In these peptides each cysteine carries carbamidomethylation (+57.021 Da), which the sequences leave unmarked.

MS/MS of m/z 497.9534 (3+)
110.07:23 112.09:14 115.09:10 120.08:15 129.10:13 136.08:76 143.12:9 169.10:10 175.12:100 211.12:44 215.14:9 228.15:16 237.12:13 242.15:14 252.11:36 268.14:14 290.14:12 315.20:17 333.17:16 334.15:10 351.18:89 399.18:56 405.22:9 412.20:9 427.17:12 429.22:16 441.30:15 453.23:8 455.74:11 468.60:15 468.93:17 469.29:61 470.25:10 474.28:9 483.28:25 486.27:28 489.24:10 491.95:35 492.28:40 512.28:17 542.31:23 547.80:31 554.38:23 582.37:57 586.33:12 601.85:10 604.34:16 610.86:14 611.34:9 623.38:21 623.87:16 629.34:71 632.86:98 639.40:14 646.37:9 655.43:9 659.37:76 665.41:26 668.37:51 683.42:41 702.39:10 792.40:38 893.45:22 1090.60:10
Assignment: ARGLALTYSLRDR (prob. 0.99)
Modifications: none
Theoretical neutral mass: 1490.8318 Da
Explained intensity: 64%
Bonds covered: 10 of 12
From protein: Villin-like protein (VILL, O15195)
Protein positions: 186-198
Protein's organism: Homo sapiens
Precursor neutral mass: 1490.838 Da
Labelled peaks: immonium R-NH3 (112.09); immonium Y (136.08); y1+ (175.12); b2-NH3+ (211.12); int LT (215.14); b2+ (228.15); int GLA (242.15); b3-NH3+ (268.14); y2+ (290.14); y6++ (405.22); y3-NH3+ (429.22); a5+ (441.30); y7++ (455.74); b5+ (469.29); y12+++ (474.28); precursor-H2O+++ (491.95); precursor-NH3+++ (492.28); y8++ (512.28); y4-NH3+ (542.31); y9++ (547.80); a6+ (554.38); b6+ (582.37); b11++ (601.85); y10++ (604.34); y5-NH3+ (629.34); y11++ (632.86); y5+ (646.37); a7+ (655.43); b12++ (659.37); b7-H2O+ (665.41); b7+ (683.42); y12-NH3++ (702.39); y6-NH3+ (792.40); y7-NH3+ (893.45)

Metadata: The biological material was derived from Homo sapiens. enzyme=trypsin. Peptide fragmentation: HCD.